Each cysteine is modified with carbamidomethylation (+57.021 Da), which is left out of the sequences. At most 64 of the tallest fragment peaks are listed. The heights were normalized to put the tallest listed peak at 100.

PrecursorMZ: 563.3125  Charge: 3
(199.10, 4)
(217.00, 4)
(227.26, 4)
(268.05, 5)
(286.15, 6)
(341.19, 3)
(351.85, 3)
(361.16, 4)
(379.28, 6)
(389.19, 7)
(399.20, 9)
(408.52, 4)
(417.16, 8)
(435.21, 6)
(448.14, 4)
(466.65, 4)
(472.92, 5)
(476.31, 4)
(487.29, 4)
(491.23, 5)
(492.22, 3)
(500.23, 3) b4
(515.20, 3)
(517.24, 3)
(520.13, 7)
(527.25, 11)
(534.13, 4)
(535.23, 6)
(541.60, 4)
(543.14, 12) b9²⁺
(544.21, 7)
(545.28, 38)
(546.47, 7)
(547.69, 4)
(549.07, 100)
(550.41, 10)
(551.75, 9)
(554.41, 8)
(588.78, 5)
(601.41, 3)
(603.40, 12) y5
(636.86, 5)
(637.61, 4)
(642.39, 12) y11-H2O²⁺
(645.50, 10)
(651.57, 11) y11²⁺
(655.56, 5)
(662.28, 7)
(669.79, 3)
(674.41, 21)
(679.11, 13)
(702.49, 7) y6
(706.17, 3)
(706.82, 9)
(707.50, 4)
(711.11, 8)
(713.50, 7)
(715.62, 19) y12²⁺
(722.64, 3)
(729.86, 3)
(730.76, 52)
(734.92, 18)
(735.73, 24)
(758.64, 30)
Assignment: [+43.0058]-SKQLEDELVSLQKK
Probability: 0.20
Other contenders: SK[+43.0058]QLEDELVSLQKK 0.15
Precursor neutral mass: 1686.916 Da

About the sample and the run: The specimen is from Mus musculus. Recorded for this sample: strain: C57BL/6J; material: soleus muscle; treatment: hypergravity. Protein digestion was performed with trypsin. The data come from LTQ Orbitrap Elite. Fragment masses are of low resolution, good to about 0.5 m/z.